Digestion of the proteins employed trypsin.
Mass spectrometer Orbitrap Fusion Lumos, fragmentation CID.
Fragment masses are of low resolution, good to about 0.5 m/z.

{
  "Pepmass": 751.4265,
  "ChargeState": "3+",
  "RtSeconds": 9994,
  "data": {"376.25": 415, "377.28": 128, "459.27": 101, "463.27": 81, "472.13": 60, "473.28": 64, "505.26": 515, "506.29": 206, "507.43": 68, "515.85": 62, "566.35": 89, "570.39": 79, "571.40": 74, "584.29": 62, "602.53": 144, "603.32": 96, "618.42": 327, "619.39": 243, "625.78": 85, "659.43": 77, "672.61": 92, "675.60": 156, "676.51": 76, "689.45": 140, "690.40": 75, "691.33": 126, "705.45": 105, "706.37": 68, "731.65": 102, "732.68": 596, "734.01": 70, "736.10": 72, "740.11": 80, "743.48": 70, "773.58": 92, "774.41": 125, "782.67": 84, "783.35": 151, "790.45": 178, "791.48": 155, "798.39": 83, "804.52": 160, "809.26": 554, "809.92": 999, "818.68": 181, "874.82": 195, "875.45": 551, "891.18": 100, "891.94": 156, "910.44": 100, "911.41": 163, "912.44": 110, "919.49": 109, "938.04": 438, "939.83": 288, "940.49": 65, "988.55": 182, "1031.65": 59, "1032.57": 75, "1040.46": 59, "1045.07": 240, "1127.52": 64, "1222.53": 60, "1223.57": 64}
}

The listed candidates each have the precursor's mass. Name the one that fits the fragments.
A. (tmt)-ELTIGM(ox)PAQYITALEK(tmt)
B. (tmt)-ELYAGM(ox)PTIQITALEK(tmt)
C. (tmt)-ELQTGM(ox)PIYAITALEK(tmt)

B, namely (tmt)-ELYAGM(ox)PTIQITALEK(tmt).

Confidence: very high, 99%
Peak identities: 376.25 y1, 377.28 y1+i, 472.13 b2, 505.26 y2, 506.29 y2+i, 602.53 b9-H2O²⁺, 618.42 y3, 675.60 b10²⁺, 689.45 y4, 690.40 y4+i, 774.41 y12²⁺, 782.67 b12²⁺, 790.45 y5, 809.92 y13²⁺, 891.18 y14²⁺, 910.44 b6, 1031.65 y7